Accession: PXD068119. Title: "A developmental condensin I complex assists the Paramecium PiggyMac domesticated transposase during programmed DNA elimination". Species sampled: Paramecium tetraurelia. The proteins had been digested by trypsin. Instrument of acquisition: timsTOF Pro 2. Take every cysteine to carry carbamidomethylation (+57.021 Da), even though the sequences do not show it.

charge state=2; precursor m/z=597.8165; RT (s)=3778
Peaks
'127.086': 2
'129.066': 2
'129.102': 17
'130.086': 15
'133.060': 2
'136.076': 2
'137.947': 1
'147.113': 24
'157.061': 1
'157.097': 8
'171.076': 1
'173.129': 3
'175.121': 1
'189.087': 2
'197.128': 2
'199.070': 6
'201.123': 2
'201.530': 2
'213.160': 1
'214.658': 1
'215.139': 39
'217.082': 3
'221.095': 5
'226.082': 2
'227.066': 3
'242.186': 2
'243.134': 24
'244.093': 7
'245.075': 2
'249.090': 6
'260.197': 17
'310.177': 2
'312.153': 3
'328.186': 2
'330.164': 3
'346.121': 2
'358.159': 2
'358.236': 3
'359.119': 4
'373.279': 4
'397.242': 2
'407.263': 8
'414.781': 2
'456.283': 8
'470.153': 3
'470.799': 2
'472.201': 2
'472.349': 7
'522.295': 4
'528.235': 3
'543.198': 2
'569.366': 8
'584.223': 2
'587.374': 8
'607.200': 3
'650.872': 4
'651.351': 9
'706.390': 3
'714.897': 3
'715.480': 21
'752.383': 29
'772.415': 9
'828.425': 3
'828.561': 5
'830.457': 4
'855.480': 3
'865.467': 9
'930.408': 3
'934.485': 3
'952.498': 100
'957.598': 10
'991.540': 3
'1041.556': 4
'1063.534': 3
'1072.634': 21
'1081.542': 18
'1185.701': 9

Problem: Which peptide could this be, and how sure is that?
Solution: LESLTEDFLK
Conf.: 0.99

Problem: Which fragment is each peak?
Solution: 952.498 y8, 215.139 a2, 752.383 y6, 147.113 y1, 243.134 b2, 1081.542 y9, 260.197 y2, 129.102 y1-H2O, 130.086 y1-NH3, 865.467 y7, 407.263 y3, 199.070 int ES-H2O, 522.295 y4, 1063.534 y9-H2O, 934.485 y8-H2O, 173.129 int SL-CO, 217.082 int ES, 227.066 int ED-H2O, 312.153 b3-H2O, 330.164 b3, 189.087 int ES-CO, 201.123 int SL, 245.075 int ED, 346.121 int TED, 242.186 y2-H2O
Likely also present: M[Oxidation]TDQDLDEIKDVLIK (3+, m/z 597.97): 249.090 b2, 373.279 y3, 472.349 y4, 587.374 y5, 607.200 b5, 957.598 y8, 1185.701 y10